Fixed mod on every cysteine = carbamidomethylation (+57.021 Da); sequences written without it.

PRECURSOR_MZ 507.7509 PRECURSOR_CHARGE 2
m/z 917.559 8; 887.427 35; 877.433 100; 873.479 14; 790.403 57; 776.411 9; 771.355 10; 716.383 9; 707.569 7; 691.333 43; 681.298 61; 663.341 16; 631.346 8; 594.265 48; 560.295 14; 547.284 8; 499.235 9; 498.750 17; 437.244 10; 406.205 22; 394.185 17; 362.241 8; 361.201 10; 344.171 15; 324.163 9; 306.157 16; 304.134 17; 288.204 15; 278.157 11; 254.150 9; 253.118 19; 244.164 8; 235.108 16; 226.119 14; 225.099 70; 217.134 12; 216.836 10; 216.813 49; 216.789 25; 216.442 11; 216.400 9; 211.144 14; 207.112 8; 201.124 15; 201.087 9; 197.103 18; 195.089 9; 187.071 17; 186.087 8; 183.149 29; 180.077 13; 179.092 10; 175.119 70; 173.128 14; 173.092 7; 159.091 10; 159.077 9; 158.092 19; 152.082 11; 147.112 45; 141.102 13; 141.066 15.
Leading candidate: HSVMAQWR (confidence 99%)
PTMs: none
Chemical formula: C44H67N15O11S
Theoretical neutral mass: 1013.4865 Da
Precursor error: +0.7 ppm
Backbone bonds with an ion: 6 of 7
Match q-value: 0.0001
Protein: Fatty-acid amide hydrolase 1 (FAAH, A0AAA9SY52)
Residues: 456-463
Marked peaks:
| m/z | ion |
|---|---|
| 877.433 | y7 |
| 225.099 | b2 |
| 175.119 | y1 |
| 790.403 | y6 |
| 691.333 | y5 |
| 158.092 | y1-NH3 |
| 197.103 | a2 |
| 498.750 | precursor-H2O++ |
| 306.157 | b3-H2O |
| 344.171 | y2-NH3 |
| 560.295 | y4 |
| 361.201 | y2 |
| 159.091 | immonium W |
| 324.163 | b3 |
| 499.235 | precursor-NH3++ |

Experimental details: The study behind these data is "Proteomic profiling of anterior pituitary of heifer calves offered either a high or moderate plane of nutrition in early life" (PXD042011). Sample organism: Bos taurus. Conditions of this sample: material: anterior pituitary; time: 21 weeks of age. Enzyme used for proteolysis: trypsin. Measured on Q Exactive HF (HCD).